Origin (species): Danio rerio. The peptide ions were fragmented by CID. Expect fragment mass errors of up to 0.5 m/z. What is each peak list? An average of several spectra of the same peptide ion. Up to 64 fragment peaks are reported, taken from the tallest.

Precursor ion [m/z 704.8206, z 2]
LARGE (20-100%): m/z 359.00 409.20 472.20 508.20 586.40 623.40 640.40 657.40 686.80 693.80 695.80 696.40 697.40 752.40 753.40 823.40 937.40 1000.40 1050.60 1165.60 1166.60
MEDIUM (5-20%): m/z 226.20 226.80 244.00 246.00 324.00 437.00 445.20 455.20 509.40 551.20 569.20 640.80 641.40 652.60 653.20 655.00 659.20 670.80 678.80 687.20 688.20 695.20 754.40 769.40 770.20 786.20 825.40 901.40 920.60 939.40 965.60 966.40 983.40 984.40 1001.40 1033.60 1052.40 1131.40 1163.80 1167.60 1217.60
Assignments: 409.20 [y(3)], 508.20 [y(4)], 623.40 [y(5)], 752.40 [y(6)], 823.40 [y(7)], 937.40 [y(8)], 1050.60 [y(9)], 1165.60 [y(10)], 244.00 [b(2)], 359.00 [b(3)], 472.20 [b(4)], 586.40 [b(5)], 657.40 [b(6)], 786.20 [b(7)], 901.40 [b(8)], 1000.40 [b(9)], 1033.60 [y(9)-NH3], 455.20 [b(4)-NH3], 569.20 [b(5)-NH3], 769.40 [b(7)-NH3], 983.40 [b(9)-NH3], 1217.60 [b(11)-NH3], 695.80 [precursor-H2O(2+)], 509.40 [y(4) M+1], 753.40 [y(6) M+1], 1001.40 [b(9) M+1], 1166.60 [y(10) M+1]
Candidates, best first:
  NEDLNAEDVYAR (confidence 99%)
Monoisotopic mass: 1407.6266 Da | Order not shown by the fragments: N1-E2, Y10-R12